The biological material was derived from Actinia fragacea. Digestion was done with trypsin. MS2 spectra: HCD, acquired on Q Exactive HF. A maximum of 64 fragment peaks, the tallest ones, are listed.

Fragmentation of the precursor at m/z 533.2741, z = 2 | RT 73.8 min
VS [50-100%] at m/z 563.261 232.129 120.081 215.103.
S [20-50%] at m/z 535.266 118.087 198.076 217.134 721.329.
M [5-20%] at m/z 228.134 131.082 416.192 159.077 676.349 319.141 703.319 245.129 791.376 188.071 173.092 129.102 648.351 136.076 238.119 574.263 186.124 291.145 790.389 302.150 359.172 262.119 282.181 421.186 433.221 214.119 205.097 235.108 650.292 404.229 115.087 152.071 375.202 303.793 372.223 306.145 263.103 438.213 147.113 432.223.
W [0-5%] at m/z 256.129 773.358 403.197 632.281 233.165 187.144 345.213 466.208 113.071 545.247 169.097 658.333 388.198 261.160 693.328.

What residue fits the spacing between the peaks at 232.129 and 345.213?
The residue mass of leucine or isoleucine (L/I) is 113.084, which matches the gap of 113.084.

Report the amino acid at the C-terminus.
V = valine.

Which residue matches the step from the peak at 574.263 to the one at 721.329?
The gap is 147.066, which matches phenylalanine (F), residue mass 147.068.

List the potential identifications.
ASPFGGGFINV (secure)

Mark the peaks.
int. PFGGGF: 563.26
y2: 232.13
immonium F: 120.08
y2-17: 215.10
y1: 118.09
b8: 721.33
a3: 228.13
a2: 131.08
int. PFGGG: 416.19
b2: 159.08
int. FGGG: 319.14
b8-18: 703.32
b3-18: 238.12
b7: 574.26
int. PFG: 302.15
int. PFGG: 359.17
int. FGG: 262.12
y2-18: 214.12
a4: 375.20
int. GFIN: 432.22
b3: 256.13
b4: 403.20
y3: 345.21

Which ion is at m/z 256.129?
The peak at m/z 256.129 is the ion b3, which here means the first 3 residues (ASP), charge 1+.

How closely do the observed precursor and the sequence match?
+4.3 ppm, based on a calculated m/z of 533.2718.

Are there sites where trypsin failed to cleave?
None.

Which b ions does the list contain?
b2, b3, b4, b7 and b8.